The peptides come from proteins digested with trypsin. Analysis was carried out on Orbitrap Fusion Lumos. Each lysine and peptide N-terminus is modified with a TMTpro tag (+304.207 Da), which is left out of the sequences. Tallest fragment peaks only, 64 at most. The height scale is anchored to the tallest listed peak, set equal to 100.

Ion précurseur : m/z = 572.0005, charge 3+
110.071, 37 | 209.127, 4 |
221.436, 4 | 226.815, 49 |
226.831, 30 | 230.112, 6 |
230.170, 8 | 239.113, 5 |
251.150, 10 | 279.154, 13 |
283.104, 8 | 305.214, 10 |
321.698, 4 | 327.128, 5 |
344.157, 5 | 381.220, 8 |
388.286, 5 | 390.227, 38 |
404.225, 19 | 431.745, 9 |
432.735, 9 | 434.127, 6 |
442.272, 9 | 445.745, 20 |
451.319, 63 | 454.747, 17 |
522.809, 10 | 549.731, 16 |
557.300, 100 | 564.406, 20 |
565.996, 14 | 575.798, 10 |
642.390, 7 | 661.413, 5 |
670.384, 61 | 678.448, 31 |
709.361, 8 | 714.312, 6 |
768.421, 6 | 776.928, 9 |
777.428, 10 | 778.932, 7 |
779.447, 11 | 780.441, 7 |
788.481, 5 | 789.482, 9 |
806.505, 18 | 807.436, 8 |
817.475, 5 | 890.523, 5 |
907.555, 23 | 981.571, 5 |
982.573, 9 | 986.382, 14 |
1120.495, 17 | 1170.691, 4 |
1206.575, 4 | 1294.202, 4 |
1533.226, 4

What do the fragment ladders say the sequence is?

At charge 3+, a precursor m/z of 572.0005 gives a neutral mass of 1712.980 Da.

y-ion ladder, read starting at the C-terminus, from H2O plus a proton (19.018):
y1 451.319: +432.301 = K(+304.21)
y2 564.406: +113.087 = L/I
y3 678.448: +114.042 = N
y4 806.505: +128.057 = Q
y5 907.555: +101.050 = T
End of the y ladder to MH+: 806.43 = a gap of unknown composition

The b-ion series, read from the N-terminus, with a start of 1.007 (one proton):
b1 442.272: +441.265 = H with the terminal +304.21
b2 557.300: +115.028 = D
b3 670.384: +113.084 = L/I
b4 807.436: +137.052 = H

Record: peptide HDLHTQNIK, matched; mass 1712.982 Da, calculated. The ladders do not distinguish L from I.

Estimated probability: 0.99
Marked peaks: 110.071 is immonium H, 230.112 is internal-TQ, 239.113 is internal-HT, 251.150 is internal-LH, 279.154 is b2^2, 305.214 is tag ion, 344.157 is internal-TQN, 404.225 is b4^2, 442.272 is b1, 445.745 is b5-18^2, 451.319 is y1, 454.747 is b5^2, 522.809 is y6^2, 557.300 is b2, 564.406 is y2, 565.996 is parent-18^3, 575.798 is b7^2, 642.390 is a3, 661.413 is y3-17, 670.384 is b3, 678.448 is y3, 779.447 is a4, 789.482 is y4-17, 806.505 is y4, 807.436 is b4, 890.523 is y5-17, 907.555 is y5